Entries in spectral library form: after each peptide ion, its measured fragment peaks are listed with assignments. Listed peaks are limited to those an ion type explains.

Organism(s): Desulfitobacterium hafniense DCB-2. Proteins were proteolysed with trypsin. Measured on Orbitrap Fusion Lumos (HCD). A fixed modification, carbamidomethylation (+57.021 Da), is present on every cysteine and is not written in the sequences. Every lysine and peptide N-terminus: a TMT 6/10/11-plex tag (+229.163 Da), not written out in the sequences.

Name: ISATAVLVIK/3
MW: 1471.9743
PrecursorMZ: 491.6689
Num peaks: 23
185.166 16 int(VL-CO)
213.161 5 int(VL)
230.172 22 intact tag
315.261 4 a_1
343.257 12 b_1
359.252 1 y_1-NH3
376.278 69 y_1
430.289 7 b_2
473.331 2 a_3
489.363 89 y_2
501.326 12 b_3
574.379 3 a_4
584.364 21 b_4-H2O
588.432 43 y_3
602.375 37 b_4
645.417 9 a_5
655.401 15 b_5-H2O
673.412 100 b_5
701.516 15 y_4
744.485 6 a_6
754.469 1 b_6-H2O
772.480 63 b_6
885.564 15 b_7
ID confidence: firm, 99%

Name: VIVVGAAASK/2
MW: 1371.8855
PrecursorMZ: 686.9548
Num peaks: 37
185.166 4 int(IV-CO)
200.104 2 int(GAA)
213.161 4 int(IV)
228.136 2 int(VGA)
230.171 100 intact tag
256.167 1 int(VVG)
271.142 2 int(GAAA)
299.173 2 int(VGAA)
301.246 42 a_1
327.205 1 int(VVGA)
329.241 79 b_1
376.278 18 y_1
414.331 11 a_2
442.326 71 b_2
445.300 1 y_2-H2O
463.311 24 y_2
513.400 10 a_3
534.349 20 y_3
541.395 59 b_3
605.386 19 y_4
612.469 3 a_4
640.464 23 b_4
676.424 11 y_5
697.486 19 b_5
715.435 2 y_6-H2O
733.446 48 y_6
740.529 3 a_6
768.523 15 b_6
811.565 1 a_7
814.504 1 y_7-H2O
832.515 37 y_7
839.561 13 b_7
910.599 8 b_8
913.573 1 y_8-H2O
931.584 25 y_8
997.631 2 b_9
1044.668 22 y_9
ID confidence: firm, 99%

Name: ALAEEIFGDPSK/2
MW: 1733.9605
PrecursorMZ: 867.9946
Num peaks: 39
120.082 2 imm(F)
185.130 2 int(LA)
201.089 2 int(AE)
230.172 54 intact tag
259.095 2 int(EE)
273.215 16 a_1
301.210 34 b_1
314.174 2 int(LAE)
320.127 2 int(FGD)
330.132 3 int(AEE)
376.279 19 y_1
386.300 9 a_2
414.295 28 b_2
443.217 2 int(LAEE)
457.338 4 a_3
463.312 8 y_2
485.333 20 b_3
542.355 4 y_3-H2O
560.365 100 y_3
586.382 7 a_4
614.376 28 b_4
657.382 1 y_4-H2O
675.393 4 y_4
715.425 14 a_5
732.415 7 y_5
743.420 54 b_5
828.510 5 a_6
856.505 18 b_6
879.485 10 y_6
975.579 3 a_7
992.569 4 y_7
1003.575 6 b_7
1060.597 4 b_8
1121.613 2 y_8
1157.613 2 b_9-H2O
1175.624 26 b_9
1250.656 3 y_9
1321.694 3 y_10
1434.779 1 y_11
ID confidence: firm, 99%